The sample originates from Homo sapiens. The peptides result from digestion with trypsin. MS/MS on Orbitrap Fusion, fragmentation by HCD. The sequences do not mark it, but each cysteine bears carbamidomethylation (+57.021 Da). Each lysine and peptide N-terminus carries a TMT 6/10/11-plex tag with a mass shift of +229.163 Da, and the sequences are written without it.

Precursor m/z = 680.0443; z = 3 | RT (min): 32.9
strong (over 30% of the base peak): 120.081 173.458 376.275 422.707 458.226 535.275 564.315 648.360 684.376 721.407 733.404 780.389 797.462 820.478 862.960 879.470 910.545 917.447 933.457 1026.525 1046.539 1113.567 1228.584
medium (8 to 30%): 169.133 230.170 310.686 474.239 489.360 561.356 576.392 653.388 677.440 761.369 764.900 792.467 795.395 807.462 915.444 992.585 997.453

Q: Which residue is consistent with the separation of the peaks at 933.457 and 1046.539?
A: A gap of 113.082 fits leucine or isoleucine (L/I), residue mass 113.084.

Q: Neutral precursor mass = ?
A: Neutral mass = 3 × (m/z − 1.00728) = 2037.111 Da.

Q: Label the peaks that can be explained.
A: 376.275: y1 | 489.360: y2 | 576.392: y3 | 677.440: y4 | 792.467: y5 | 992.585: y7 | 761.369: b5 | 933.457: b7 | 1046.539: b8 | 915.444: b7-18 | 230.170: tag ion

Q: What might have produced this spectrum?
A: MEAEATALLSDTSLK
Conf.: high

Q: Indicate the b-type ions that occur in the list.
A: b5, b7 and b8.